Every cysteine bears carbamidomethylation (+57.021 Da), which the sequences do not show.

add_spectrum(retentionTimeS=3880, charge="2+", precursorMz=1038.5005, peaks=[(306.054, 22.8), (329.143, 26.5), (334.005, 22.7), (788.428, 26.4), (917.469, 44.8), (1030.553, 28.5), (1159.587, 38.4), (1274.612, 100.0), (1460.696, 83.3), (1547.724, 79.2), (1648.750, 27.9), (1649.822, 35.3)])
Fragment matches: 788.428 is y7; 917.469 is y8; 1030.553 is y9; 1159.587 is y10; 1274.612 is y11; 1460.696 is y12; 1547.724 is y13; 1648.750 is y14
Candidate sequences:
- AAVDATSWDEIEDQSGLLR: 90%
Modifications: none
Calculated monoisotopic mass: 2074.9807 Da
Mass error: +2.8 ppm
Species: Brucella abortus

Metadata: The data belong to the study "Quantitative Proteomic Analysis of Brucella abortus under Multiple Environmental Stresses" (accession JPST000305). The sample derives from Brucella abortus. Sample conditions: strain: 104-M; material: cells. Enzyme used for proteolysis: trypsin. Spectra were acquired on Q Exactive.